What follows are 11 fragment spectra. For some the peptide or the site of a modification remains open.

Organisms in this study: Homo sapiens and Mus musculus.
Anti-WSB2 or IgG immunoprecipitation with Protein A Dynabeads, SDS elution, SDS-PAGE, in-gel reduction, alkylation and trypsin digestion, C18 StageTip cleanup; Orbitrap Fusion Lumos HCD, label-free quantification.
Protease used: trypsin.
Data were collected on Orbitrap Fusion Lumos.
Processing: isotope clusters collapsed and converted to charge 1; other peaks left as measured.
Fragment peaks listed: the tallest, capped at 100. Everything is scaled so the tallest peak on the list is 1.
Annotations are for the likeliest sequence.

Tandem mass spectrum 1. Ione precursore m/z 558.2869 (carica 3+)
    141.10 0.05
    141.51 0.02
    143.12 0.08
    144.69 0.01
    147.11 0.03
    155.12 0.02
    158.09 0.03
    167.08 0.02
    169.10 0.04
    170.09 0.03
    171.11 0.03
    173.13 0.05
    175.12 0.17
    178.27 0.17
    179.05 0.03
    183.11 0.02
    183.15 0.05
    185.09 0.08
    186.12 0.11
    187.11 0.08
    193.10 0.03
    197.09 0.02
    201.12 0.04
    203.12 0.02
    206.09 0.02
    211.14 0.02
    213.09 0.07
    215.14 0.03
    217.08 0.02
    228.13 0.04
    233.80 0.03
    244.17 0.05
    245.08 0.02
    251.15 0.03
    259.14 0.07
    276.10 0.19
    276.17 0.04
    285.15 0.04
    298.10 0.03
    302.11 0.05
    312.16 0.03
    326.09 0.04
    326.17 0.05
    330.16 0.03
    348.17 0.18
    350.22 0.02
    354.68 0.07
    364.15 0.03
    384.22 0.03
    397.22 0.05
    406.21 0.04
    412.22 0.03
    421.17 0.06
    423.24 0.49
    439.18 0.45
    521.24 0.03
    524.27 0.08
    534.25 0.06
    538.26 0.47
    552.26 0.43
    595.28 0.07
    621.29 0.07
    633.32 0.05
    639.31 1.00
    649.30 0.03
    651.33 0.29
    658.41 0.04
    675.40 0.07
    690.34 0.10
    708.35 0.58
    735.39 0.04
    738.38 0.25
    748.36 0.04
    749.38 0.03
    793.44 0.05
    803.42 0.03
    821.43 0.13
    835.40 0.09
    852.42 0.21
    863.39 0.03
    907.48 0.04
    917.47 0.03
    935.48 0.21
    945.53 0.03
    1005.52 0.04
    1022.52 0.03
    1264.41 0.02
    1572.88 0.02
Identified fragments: 175.12 y1 +R | 276.17 y2 +T | 423.24 y3 +F | 538.26 y4 +D | 639.31 y5 +T | 738.38 y6 +V | 852.42 y7 +N | 1022.52 y9 +GI | 302.11 b2 +(+42.01)-VC(+57.02) | 439.18 b3 +H | 552.26 b4 +L | 651.33 b5 +V | 326.17 b5++ | 708.35 b6 +G | 354.68 b6++ | 821.43 b7 +I | 935.48 b8 +N | 158.09 y1-NH3 | 259.14 y2-NH3 | 406.21 y3-NH3 | 521.24 y4-NH3 | 835.40 y7-NH3 | 421.17 b3-H2O | 534.25 b4-H2O | 633.32 b5-H2O | 690.34 b6-H2O | 803.42 b7-H2O | 917.47 b8-H2O | 524.27 a4 | 793.44 a7 | 907.48 a8 | 143.12 internal GI-CO | 171.11 internal GI | 173.13 internal VT-CO | 183.11 internal VT-H2O | 201.12 internal VT | 217.08 internal TD | 228.13 internal IN | 251.15 internal HL | 298.10 internal C(+57.02)H | 350.22 internal HLV | 364.15 internal TDF | 384.22 internal VGIN
Peptide candidates: {"(+42.01)-VC(+57.02)HLVGINVTDFTR": "probable, 90%"}

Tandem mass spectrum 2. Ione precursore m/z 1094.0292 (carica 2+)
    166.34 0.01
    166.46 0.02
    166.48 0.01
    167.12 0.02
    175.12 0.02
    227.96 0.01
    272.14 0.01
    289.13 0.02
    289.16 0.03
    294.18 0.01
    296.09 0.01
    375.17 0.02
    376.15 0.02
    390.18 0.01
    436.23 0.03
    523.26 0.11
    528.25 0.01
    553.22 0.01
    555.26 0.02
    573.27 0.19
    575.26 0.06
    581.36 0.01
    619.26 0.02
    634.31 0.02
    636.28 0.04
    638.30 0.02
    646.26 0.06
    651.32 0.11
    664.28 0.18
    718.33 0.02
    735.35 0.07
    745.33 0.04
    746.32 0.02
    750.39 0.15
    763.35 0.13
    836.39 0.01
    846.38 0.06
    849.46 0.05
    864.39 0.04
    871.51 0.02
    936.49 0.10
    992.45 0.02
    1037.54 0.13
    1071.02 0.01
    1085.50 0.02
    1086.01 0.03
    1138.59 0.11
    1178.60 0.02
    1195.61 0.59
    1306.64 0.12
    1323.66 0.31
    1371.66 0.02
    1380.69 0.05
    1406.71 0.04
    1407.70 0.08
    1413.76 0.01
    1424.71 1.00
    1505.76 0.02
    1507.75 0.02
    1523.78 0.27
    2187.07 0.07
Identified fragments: 175.12 y1 +R | 289.16 y2 +N | 436.23 y3 +F | 523.26 y4 +S | 651.32 y5 +Q | 750.39 y6 +V | 849.46 y7 +V | 936.49 y8 +S | 1037.54 y9 +T | 1138.59 y10 +T | 1195.61 y11 +G | 1323.66 y12 +Q | 1424.71 y13 +T | 1523.78 y14 +V | 376.15 b3 +(-18.01)-EYT | 664.28 b5 +C(+57.02)K | 763.35 b6 +V | 864.39 b7 +T | 992.45 b8 +Q | 272.14 y2-NH3 | 1306.64 y12-NH3 | 1406.71 y13-H2O | 1407.70 y13-NH3 | 1505.76 y14-H2O | 646.26 b5-H2O | 745.33 b6-H2O | 746.32 b6-NH3 | 846.38 b7-H2O | 636.28 a5 | 735.35 a6 | 836.39 a7 | 289.13 internal C(+57.02)K | 390.18 internal TC(+57.02)K
Peptide candidates: {"(-18.01)-EYTC(+57.02)KVTQGTTSVVQSFNR": "likely, 65%", "something else": "unlikely, 35%"}

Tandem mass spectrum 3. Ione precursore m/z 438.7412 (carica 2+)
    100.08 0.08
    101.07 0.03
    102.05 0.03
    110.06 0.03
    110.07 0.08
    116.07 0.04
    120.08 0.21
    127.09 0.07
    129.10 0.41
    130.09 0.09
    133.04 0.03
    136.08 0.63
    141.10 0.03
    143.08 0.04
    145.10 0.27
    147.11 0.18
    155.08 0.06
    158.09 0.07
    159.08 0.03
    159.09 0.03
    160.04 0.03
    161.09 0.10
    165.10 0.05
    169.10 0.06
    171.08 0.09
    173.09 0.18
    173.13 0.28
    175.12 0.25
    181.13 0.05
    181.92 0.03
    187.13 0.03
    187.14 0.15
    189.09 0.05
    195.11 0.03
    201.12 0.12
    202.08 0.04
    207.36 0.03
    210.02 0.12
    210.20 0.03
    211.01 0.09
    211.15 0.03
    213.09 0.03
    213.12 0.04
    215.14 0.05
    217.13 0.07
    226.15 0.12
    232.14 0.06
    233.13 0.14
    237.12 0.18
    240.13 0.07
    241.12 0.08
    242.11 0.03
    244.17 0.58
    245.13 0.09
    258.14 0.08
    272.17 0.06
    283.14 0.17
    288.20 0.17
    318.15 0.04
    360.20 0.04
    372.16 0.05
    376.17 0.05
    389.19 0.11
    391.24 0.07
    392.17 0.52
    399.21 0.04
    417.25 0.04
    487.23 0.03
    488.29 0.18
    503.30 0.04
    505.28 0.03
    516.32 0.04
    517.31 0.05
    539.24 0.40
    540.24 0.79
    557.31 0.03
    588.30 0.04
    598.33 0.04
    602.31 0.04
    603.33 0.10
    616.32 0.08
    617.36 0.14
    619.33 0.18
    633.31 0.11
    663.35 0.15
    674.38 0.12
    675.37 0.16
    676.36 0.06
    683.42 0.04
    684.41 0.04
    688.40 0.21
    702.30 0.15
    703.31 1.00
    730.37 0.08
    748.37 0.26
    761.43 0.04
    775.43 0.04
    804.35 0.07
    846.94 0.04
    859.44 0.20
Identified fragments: 147.11 y1 +K | 244.17 y2 +P | 391.24 y3 +F | 488.29 y4 +P | 619.33 y5 +M | 748.37 y6 +E | 258.14 b2 +KE | 389.19 b3 +M | 633.31 b5 +PF | 730.37 b6 +P | 129.10 y1-H2O | 130.09 y1-NH3 | 226.15 y2-H2O | 240.13 b2-H2O | 241.12 b2-NH3 | 372.16 b3-NH3 | 102.05 imm(E) | 120.08 imm(F)
Peptide candidates: {"KEMPFPK": "probable, 90%"}

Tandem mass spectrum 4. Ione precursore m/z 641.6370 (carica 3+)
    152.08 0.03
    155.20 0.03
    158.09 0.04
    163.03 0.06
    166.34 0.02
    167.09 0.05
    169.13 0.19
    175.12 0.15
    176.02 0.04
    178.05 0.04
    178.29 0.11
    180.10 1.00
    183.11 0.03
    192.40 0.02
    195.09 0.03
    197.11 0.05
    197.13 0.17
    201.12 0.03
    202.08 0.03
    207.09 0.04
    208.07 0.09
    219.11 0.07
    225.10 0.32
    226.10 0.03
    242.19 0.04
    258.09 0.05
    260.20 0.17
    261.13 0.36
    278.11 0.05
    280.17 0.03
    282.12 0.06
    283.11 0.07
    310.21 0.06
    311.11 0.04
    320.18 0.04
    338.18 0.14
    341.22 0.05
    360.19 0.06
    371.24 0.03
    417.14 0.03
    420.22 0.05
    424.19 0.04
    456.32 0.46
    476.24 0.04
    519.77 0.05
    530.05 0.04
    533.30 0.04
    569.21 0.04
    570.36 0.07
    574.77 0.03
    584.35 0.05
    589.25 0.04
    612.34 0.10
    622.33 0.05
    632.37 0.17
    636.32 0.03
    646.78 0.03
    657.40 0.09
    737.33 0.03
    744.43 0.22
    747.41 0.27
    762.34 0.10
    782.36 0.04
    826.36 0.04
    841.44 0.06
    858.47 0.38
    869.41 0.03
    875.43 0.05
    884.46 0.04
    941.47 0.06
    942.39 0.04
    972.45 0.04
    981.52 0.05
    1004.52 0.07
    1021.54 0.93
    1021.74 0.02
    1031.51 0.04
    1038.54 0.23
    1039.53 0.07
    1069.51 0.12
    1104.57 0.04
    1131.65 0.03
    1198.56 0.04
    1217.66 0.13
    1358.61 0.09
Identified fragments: 175.12 y1 +R | 420.22 y4 +SGT | 533.30 y5 +L | 632.37 y6 +V | 747.41 y7 +D | 941.47 y8 +H(+57.02) | 1038.54 y9 +P | 519.77 y9++ | 1198.56 y10 +C(+57.02) | 1358.61 y11 +C(+57.02) | 225.10 b2 +SH | 338.18 b3 +L | 158.09 y1-NH3 | 207.09 b2-H2O | 197.11 a2 | 341.22 internal LLN
Peptide candidates: {"SHLLNC(+57.02)C(+57.02)PH(+57.02)DVLSGTR": "unlikely, 30%", "something else": "likely, 70%"}

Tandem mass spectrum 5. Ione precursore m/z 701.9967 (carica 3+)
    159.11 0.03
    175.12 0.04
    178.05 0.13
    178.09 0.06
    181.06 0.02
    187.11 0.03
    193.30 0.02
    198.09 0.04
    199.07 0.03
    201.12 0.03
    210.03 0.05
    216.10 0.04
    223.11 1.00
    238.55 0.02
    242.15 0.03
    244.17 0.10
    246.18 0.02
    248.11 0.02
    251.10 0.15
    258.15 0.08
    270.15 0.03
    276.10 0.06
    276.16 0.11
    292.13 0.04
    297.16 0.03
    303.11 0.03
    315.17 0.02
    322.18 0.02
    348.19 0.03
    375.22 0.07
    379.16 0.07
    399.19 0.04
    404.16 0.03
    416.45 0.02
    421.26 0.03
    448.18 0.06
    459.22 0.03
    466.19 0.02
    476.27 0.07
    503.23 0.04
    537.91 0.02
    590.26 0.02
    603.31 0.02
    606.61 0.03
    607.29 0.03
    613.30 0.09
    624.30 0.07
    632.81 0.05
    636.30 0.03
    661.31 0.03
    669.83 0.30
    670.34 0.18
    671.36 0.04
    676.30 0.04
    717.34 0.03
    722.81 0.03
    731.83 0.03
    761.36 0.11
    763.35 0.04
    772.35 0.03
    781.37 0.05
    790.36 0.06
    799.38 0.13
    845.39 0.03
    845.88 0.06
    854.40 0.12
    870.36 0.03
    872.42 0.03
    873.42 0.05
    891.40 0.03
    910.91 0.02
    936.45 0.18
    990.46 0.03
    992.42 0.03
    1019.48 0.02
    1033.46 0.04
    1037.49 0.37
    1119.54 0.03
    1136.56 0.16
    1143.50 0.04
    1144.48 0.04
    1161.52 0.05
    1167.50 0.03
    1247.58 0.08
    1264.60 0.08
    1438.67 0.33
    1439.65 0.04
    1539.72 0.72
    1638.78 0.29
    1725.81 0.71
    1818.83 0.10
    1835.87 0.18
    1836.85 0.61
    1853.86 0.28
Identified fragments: 276.16 y2 +EK | 375.22 y3 +V | 476.27 y4 +T | 670.34 y6 +GH | 799.38 y7 +E | 936.45 y8 +H | 1037.49 y9 +T | 1136.56 y10 +V | 1264.60 y11 +Q | 632.81 y11++ | 1438.67 y12 +C(+71.04) | 1539.72 y13 +T | 1638.78 y14 +V | 1725.81 y15 +S | 1853.86 y16 +Q | 251.10 b2 +SY | 379.16 b3 +Q | 466.19 b4 +S | 258.15 y2-H2O | 781.37 y7-H2O | 1019.48 y9-H2O | 1119.54 y10-NH3 | 1247.58 y11-NH3 | 624.30 y11-NH3++ | 761.36 y13-H2O++ | 854.40 y15-H2O++ | 1835.87 y16-H2O | 1836.85 y16-NH3 | 448.18 b4-H2O | 223.11 a2 | 159.11 internal SV-CO | 187.11 internal SV | 198.09 internal QS-H2O | 201.12 internal VT | 216.10 internal QS | 248.11 internal TC(+71.04)-CO | 276.10 internal TC(+71.04) | 297.16 internal QSV-H2O | 315.17 internal QSV | 503.23 internal VTC(+71.04)Q
Peptide candidates: {"SYQSVTC(+71.04)QVTHEGHTVEK": "probable, 90%"}

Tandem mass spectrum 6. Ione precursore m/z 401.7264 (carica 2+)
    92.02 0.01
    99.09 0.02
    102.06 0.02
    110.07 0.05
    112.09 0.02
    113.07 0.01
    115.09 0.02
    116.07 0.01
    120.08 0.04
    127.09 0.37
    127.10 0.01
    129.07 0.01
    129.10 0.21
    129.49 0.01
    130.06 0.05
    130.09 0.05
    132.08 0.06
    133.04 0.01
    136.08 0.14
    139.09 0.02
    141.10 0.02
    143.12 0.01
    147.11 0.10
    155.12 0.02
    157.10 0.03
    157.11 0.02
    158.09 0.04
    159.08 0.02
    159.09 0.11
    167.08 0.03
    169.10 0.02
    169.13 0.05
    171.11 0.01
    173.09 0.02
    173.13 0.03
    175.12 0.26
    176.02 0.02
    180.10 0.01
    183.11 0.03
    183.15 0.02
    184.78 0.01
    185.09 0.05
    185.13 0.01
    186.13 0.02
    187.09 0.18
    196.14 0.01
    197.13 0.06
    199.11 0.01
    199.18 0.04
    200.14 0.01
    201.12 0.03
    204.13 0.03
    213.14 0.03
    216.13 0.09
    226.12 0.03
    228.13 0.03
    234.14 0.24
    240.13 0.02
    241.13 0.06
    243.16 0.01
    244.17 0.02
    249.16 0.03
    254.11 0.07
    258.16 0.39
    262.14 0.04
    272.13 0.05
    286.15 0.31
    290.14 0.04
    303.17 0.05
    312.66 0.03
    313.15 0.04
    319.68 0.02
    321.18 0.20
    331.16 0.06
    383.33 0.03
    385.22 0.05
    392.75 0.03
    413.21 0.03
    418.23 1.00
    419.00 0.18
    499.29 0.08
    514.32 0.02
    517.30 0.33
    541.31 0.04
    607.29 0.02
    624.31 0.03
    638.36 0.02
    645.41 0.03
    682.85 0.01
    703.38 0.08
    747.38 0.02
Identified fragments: 147.11 y1 +K | 234.14 y2 +S | 321.18 y3 +S | 418.23 y4 +P | 517.30 y5 +V | 703.38 y6 +W | 286.15 b2 +VW | 385.22 b3 +V | 129.10 y1-H2O | 130.09 y1-NH3 | 216.13 y2-H2O | 303.17 y3-H2O | 499.29 y5-H2O | 258.16 a2 | 157.10 internal PS-CO | 167.08 internal PS-H2O | 169.13 internal VP-CO | 185.09 internal PS | 197.13 internal VP | 254.11 internal PSS-H2O | 272.13 internal PSS | 159.09 imm(W)
Peptide candidates: {"VWVPSSK": "confident, 99%"}

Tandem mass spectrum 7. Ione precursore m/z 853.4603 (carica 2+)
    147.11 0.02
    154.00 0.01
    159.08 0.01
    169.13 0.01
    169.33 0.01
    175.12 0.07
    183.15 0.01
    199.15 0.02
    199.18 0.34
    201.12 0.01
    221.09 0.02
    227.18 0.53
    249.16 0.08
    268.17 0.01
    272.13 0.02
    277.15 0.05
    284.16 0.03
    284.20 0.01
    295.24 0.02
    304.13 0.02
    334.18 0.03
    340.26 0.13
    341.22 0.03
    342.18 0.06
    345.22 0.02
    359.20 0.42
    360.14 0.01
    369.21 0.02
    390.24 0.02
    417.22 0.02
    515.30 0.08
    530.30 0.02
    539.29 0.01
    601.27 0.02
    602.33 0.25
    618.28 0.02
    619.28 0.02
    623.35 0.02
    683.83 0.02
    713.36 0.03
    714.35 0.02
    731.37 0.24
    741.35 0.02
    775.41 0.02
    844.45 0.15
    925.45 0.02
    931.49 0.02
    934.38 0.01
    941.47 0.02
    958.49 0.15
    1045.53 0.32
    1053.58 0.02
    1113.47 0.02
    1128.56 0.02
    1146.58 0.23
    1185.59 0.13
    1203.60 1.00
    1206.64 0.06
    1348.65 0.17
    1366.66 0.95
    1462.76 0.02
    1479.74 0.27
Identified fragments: 175.12 y1 +R | 359.20 y3 +PS | 515.30 y5 +GV | 602.33 y6 +S | 1203.60 y12 | 1366.66 y13 +Y | 683.83 y13++ | 1479.74 y14 +I | 227.18 b2 +LL | 340.26 b3 +I | 342.18 y3-NH3 | 1185.59 y12-H2O | 1348.65 y13-H2O | 731.37 y14-H2O++ | 199.18 a2 | 844.45 p-H2O++ | 159.08 internal AS | 249.16 internal IY-CO | 277.15 internal IY | 284.16 internal VPS | 390.24 internal LIY
Peptide candidates: {"LLIYS(+27.99)TSNLASGVPSR": "unlikely, 20%", "LLIYSTS(+27.99)NLASGVPSR": "unlikely, 10%", "LLIYST(+27.99)SNLASGVPSR": "unlikely, 5%", "something else": "likely, 65%"}

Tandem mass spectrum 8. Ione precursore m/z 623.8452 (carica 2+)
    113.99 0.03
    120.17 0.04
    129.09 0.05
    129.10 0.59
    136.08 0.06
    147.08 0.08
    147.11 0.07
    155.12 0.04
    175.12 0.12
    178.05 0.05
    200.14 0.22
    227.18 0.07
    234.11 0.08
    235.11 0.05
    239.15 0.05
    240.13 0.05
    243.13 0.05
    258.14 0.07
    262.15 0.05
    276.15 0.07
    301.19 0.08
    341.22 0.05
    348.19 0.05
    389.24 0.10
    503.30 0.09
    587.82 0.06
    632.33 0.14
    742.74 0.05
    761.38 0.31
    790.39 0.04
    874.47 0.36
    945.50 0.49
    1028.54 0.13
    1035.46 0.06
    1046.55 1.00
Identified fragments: 175.12 y1 +R | 262.15 y2 +S | 503.30 y4 +QL | 632.33 y5 +E | 761.38 y6 +E | 874.47 y7 +L | 945.50 y8 +A | 1046.55 y9 +T | 587.82 y10++ +K | 200.14 b2 +AK | 301.19 b3 +T | 1028.54 y9-H2O | 243.13 internal LE
Peptide candidates: {"AKTALEEQLSR via the M+1 peak": "confident, 99%"}

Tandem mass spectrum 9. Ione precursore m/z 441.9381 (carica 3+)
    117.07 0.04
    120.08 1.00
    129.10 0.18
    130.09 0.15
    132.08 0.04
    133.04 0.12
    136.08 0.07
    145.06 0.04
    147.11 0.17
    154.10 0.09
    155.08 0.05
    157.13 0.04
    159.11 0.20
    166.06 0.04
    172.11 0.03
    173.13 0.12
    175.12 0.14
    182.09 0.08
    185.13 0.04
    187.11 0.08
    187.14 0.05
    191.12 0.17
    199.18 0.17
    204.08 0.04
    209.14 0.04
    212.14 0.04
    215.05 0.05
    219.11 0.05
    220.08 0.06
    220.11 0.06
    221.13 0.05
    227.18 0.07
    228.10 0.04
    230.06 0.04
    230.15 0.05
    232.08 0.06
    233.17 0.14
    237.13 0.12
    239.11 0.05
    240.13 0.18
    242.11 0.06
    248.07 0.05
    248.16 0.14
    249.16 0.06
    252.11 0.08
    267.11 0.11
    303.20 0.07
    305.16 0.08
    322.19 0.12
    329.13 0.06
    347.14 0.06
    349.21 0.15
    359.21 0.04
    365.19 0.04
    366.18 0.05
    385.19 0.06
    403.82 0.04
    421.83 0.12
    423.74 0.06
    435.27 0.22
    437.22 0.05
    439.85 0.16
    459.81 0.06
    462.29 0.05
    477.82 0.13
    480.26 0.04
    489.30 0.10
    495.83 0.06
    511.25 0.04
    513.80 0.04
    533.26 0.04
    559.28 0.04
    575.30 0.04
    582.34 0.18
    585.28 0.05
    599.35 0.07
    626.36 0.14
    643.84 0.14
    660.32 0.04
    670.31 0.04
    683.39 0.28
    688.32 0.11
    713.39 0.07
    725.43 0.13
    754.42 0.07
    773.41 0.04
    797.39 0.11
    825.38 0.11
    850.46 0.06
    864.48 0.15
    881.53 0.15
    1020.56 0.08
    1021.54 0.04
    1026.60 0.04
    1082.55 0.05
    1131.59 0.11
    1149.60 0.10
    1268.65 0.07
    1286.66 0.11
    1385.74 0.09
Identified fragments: 147.11 y1 +K | 303.20 y2 +K(+27.99) | 489.30 y4 +SV | 626.36 y5 +H | 725.43 y6 +V | 1026.60 y9 +STL | 513.80 y9++ | 227.18 b2 +LL | 129.10 y1-H2O | 130.09 y1-NH3 | 199.18 a2
Peptide candidates: {"LLASTLVHSVK(+27.99)K": "possible, 40%", "something else": "possible, 60%"}

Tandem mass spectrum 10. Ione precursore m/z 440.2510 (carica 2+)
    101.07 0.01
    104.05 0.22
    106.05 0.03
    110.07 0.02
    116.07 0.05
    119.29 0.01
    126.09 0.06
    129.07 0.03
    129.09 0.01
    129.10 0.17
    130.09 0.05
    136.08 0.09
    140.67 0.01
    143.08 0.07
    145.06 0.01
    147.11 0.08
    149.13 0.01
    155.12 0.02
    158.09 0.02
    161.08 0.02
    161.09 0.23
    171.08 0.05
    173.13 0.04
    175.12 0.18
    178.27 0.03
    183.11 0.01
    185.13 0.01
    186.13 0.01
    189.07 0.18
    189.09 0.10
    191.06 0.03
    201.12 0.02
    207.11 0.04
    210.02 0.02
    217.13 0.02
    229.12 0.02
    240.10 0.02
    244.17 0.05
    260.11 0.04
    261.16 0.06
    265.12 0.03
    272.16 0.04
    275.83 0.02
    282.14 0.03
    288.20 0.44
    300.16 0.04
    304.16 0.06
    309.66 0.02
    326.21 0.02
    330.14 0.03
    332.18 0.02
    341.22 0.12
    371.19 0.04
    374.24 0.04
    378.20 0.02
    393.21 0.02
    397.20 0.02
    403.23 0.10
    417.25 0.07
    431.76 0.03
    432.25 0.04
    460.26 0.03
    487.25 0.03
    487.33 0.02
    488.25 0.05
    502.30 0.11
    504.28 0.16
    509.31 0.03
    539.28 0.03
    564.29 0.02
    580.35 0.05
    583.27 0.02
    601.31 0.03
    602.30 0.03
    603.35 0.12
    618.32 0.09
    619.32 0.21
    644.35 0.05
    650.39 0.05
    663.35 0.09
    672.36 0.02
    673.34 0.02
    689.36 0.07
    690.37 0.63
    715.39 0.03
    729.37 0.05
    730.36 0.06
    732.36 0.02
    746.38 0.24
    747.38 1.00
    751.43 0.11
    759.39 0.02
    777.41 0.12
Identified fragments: 147.11 y1 +K | 244.17 y2 +P | 341.22 y3 +P | 509.31 y5 +PA | 580.35 y6 +A | 300.16 b2 +K(+42.01)E | 371.19 b3 +A | 539.28 b5 +PA | 129.10 y1-H2O | 130.09 y1-NH3 | 282.14 b2-H2O | 618.32 b6-H2O | 272.16 a2 | 126.09 imm(K(ac)-NH3)
Peptide candidates: {"K(+42.01)EAPAPPK": "possible, 40%", "something else": "possible, 60%"}

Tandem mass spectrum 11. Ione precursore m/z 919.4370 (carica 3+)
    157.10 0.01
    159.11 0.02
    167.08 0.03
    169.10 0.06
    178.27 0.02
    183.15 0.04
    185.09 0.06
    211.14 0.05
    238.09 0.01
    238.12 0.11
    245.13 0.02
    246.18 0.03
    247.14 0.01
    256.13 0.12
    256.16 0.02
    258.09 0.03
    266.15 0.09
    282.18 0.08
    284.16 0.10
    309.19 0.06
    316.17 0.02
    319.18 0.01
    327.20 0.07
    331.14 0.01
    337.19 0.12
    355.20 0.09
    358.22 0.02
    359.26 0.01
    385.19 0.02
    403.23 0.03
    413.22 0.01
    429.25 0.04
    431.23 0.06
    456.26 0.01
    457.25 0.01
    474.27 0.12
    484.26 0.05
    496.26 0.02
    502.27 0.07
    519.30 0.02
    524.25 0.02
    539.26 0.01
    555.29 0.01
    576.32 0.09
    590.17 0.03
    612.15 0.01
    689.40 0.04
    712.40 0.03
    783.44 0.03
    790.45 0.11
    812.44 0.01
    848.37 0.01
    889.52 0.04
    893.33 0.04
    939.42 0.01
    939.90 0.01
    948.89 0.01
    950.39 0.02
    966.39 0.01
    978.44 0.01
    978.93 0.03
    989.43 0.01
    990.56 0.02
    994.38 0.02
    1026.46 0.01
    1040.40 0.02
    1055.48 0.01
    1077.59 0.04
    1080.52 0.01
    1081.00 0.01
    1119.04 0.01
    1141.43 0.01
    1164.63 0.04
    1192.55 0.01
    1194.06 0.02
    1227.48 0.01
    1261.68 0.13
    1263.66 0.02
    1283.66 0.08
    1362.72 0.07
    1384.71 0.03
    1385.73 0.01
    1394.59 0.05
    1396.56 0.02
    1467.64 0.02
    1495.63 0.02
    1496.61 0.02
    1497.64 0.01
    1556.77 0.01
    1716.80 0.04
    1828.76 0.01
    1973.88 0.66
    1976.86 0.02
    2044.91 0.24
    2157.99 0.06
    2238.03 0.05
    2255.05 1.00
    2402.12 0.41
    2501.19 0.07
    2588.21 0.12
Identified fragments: 246.18 y2 +VK | 359.26 y3 +L | 519.30 y4 +C(+57.02) | 576.32 y5 +G | 689.40 y6 +L | 790.45 y7 +T | 889.52 y8 +V | 990.56 y9 +T | 1077.59 y10 +S | 1164.63 y11 +S | 1261.68 y12 +P | 1362.72 y13 +T | 1556.77 y15 +GD(+21.98) | 1716.80 y16 +C(+57.02) | 1973.88 y18 +PC(+57.02) | 2044.91 y19 +A | 2157.99 y20 +L | 2255.05 y21 +P | 2402.12 y22 +F | 2501.19 y23 +V | 2588.21 y24 +S | 169.10 b2 +AP | 256.13 b3 +S | 355.20 b4 +V | 502.27 b5 +F | 712.40 b7 +PL | 783.44 b8 +A | 1394.59 b13 | 1495.63 b14 +T | 2238.03 b22 | 978.44 y18-H2O++ | 978.93 y18-NH3++ | 1192.55 y22-H2O++ | 238.12 b3-H2O | 337.19 b4-H2O | 484.26 b5-H2O | 327.20 a4 | 474.27 a5 | 1467.64 a14 | 157.10 internal PS-CO | 167.08 internal PS-H2O | 183.15 internal PL-CO | 185.09 internal PS | 211.14 internal PL | 245.13 internal FP | 247.14 internal VF | 258.09 internal PC(+57.02) | 266.15 internal PSV-H2O | 282.18 internal PLA | 284.16 internal PSV | 331.14 internal LGC(+57.02) | 358.22 internal FPL | 429.25 internal FPLA | 431.23 internal PSVF | 612.15 internal PC(+57.02)C(+57.02)GD(+21.98)
Peptide candidates: {"APSVFPLAPC(+57.02)C(+57.02)GDTPSSTVTLGC(+57.02)LVK plus a sodium ion in place of a proton (+21.982 Da), site not determined": "probable, 90%"}